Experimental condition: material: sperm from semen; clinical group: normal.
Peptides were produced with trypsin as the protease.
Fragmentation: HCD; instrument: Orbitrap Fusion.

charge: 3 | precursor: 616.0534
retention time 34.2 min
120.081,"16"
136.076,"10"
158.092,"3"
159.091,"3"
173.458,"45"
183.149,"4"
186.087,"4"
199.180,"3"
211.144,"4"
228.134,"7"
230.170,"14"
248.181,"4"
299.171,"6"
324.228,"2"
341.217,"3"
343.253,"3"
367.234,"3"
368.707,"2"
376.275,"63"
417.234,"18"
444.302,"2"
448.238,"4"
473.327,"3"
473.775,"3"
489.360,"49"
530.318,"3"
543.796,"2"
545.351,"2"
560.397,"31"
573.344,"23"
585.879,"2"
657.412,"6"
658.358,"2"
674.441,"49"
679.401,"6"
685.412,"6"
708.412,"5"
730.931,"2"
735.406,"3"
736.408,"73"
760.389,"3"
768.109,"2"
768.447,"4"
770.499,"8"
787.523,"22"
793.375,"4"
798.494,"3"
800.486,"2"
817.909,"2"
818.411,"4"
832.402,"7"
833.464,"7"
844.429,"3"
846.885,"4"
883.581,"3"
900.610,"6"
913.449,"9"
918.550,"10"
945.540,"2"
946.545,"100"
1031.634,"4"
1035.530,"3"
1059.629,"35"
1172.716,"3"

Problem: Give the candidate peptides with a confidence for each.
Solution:
* (+229.16)-LTEYPLIINAIK(+229.16) | 0.99

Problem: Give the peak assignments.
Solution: 376.275 y1, 489.360 y2, 560.397 y3, 674.441 y4, 787.523 y5, 900.610 y6, 343.253 b1, 444.302 b2, 573.344 b3, 736.408 b4, 833.464 b5, 946.545 b6, 1059.629 b7, 1172.716 b8, 657.412 y4-NH3, 770.499 y5-NH3, 883.581 y6-NH3, 545.351 a3, 708.412 a4, 918.550 a6, 1031.634 a7, 158.092 internal-NA-CO, 183.149 internal-PL-CO, 186.087 internal-NA, 211.144 internal-PL, 228.134 internal-IN, 299.171 internal-INA, 324.228 internal-PLI, 341.217 internal-IIN, 136.076 Y immonium, 230.170 cleaved tag

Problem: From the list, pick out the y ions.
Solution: y1, y2, y3, y4, y5 and y6.

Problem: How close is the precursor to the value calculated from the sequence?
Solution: Theoretical m/z = 616.0533, thus error = +0.1 ppm.

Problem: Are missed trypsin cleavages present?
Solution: Missed cleavages: none.